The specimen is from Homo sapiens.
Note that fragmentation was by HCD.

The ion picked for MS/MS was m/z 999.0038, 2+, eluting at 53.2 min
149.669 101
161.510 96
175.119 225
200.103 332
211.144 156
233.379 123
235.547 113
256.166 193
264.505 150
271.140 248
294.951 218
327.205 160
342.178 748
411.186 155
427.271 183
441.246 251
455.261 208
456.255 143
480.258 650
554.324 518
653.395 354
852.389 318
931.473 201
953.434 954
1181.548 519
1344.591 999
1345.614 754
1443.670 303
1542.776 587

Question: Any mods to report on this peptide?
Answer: Modifications to report: none.

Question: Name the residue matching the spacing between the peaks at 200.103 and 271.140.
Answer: Subtraction gives 71.037, which matches the residue mass of alanine (A) (71.037).

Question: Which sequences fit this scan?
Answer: AQAAIVVYDITNEESFAR, 0.99

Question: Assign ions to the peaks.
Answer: 1344.591 (y11), 953.434 (y8), 342.178 (b4), 480.258 (y4), 1181.548 (y10), 554.324 (b6), 653.395 (b7), 200.103 (b2), 852.389 (y7), 1443.670 (y12), 271.140 (b3), 175.119 (y1), 455.261 (b5), 256.166 (AAI internal)

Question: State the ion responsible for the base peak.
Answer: That's y11 at m/z 1344.591, in other words the last 11 residues (YDITNEESFAR), charge 1+.